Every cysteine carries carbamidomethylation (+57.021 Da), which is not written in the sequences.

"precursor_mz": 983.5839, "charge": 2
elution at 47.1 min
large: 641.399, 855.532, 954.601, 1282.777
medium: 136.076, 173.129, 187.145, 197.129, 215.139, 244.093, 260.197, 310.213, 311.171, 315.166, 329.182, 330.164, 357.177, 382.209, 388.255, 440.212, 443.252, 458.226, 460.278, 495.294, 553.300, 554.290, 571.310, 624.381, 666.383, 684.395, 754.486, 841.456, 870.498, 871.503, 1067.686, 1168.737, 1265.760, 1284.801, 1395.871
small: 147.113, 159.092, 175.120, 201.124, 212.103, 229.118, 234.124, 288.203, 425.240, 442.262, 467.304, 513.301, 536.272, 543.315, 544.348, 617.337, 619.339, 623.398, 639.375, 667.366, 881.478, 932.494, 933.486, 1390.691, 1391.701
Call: LTLDQINTLVTLPGVGALK, firm, 99%
Modifications: none
Molecular formula: C89H156N22O27
Calculated mass: 1965.1510 Da
Observed mass: 1965.153 Da
Order not fixed by the main ion series: L1-T2, L3-D4, G14-V15, G16-A17
Fragment matches:
- y1, 147.113
- internal-VT-CO, 173.129
- a2, 187.145
- b2-H2O, 197.129
- internal-VT, 201.124
- b2, 215.139
- internal-LD, 229.118
- internal-DQ, 244.093
- y2, 260.197
- b3-H2O, 310.213
- internal-PGVG, 311.171
- internal-INT, 329.182
- internal-TLD, 330.164
- internal-LDQ, 357.177
- internal-PGVGA, 382.209
- y4, 388.255
- b4-H2O, 425.240
- b4, 443.252
- internal-TLDQ, 458.226
- internal-PGVGAL, 495.294
- a5, 543.315
- y6, 544.348
- b5-H2O, 553.300
- b5-NH3, 554.290
- b5, 571.310
- y7, 641.399
- b6-H2O, 666.383
- b6-NH3, 667.366
- b6, 684.395
- y8, 754.486
- y9, 855.532
- b8-H2O, 881.478
- y10, 954.601
- y11, 1067.686
- y12, 1168.737
- y13-NH3, 1265.760
- y13, 1282.777
- y14, 1395.871

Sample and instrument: Protein cleavage by trypsin. Mass spectrometer Q Exactive, fragmentation HCD.